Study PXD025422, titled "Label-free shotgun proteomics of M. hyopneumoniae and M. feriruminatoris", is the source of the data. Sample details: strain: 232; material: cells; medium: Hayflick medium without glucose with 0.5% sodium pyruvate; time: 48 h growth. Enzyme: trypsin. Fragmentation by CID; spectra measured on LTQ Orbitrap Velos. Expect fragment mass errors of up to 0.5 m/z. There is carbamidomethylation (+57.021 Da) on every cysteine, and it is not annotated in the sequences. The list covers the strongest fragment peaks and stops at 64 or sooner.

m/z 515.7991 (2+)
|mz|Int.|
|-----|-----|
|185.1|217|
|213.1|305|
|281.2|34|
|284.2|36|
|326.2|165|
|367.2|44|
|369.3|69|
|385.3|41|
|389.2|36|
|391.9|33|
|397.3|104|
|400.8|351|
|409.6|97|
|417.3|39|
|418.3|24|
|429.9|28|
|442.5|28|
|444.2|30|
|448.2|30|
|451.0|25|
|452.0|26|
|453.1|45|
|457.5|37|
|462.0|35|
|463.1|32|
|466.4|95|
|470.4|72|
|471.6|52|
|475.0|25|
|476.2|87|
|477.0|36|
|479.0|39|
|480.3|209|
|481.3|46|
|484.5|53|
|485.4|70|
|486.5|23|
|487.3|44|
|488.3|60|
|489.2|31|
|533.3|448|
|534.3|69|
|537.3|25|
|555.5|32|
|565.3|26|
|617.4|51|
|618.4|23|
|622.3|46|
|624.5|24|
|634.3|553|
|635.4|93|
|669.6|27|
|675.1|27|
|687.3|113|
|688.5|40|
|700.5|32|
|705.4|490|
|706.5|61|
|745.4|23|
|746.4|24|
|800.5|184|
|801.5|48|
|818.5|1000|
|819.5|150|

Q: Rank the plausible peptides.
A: VILATGSVDR
Match confidence: 0.99
Competing matches: none in contention

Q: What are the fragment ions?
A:
185.1  a(2)
213.1  b(2)
326.2  b(3)
369.3  a(4)
389.2  y(3)
397.3  b(4)
400.8  y(8)-H2O^2+
409.6  y(8)^2+
466.4  y(9)^2+
476.2  y(4)
477.0  y(4) isotope
480.3  b(5)-H2O
481.3  b(5)-H2O isotope
533.3  y(5)
534.3  y(5) isotope
537.3  b(6)-H2O
634.3  y(6)
635.4  y(6) isotope
687.3  y(7)-H2O
688.5  y(7)-H2O isotope
705.4  y(7)
706.5  y(7) isotope
800.5  y(8)-H2O
818.5  y(8)
819.5  y(8) isotope

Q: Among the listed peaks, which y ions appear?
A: y3, y4, y5, y6, y7, y8 and y9.

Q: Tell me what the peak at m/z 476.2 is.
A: What appears at m/z 476.2 is y(4), namely the last 4 residues (SVDR), charge 1+.

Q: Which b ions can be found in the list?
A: b2, b3 and b4.

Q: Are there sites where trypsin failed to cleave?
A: No missed sites.